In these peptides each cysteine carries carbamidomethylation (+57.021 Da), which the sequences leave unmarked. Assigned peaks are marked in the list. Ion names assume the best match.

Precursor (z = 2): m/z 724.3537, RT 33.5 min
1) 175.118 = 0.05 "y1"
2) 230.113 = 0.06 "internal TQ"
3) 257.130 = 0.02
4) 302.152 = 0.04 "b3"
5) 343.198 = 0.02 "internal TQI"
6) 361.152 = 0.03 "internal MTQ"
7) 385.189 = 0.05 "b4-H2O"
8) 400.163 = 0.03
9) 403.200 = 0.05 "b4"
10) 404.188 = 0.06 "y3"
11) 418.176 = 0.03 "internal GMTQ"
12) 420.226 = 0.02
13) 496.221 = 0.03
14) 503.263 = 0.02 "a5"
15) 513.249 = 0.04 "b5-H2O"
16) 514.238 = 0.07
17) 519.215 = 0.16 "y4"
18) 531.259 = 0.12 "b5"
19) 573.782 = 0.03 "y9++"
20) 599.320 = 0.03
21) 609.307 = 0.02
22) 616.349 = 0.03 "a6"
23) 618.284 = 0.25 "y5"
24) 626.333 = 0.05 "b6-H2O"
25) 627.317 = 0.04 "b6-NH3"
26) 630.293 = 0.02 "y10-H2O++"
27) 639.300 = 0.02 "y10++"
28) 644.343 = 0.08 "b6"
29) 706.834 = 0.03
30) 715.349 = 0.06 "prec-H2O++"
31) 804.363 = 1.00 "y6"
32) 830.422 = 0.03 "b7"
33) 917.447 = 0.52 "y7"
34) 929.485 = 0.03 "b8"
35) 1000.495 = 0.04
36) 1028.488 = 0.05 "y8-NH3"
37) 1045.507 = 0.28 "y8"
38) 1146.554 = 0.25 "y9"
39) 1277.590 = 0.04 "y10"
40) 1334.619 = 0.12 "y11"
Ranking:
1. IGMTQIWVDNDR, 99%
Modified residues: none
Molecular formula: C62H98N18O20S
Calculated monoisotopic mass: 1446.6925 Da
Precursor error: +0.2 ppm
Bond coverage: 10 of 11
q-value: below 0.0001
Source protein: Large ribosomal subunit protein uL3 (rplC, A0A0D8FYR0)
Position in protein: 11-22
Neutral mass: 1446.693 Da
Order not fixed by the main ion series: N10-D11

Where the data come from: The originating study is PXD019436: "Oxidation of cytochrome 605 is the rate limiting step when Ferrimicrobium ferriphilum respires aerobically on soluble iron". The sample was prepared from Ferrimicrobium acidiphilum DSM 19497. Recorded for this sample: strain: DSM 19497; material: cells. The protease here was trypsin. Instrument: Orbitrap Fusion (fragmentation by HCD).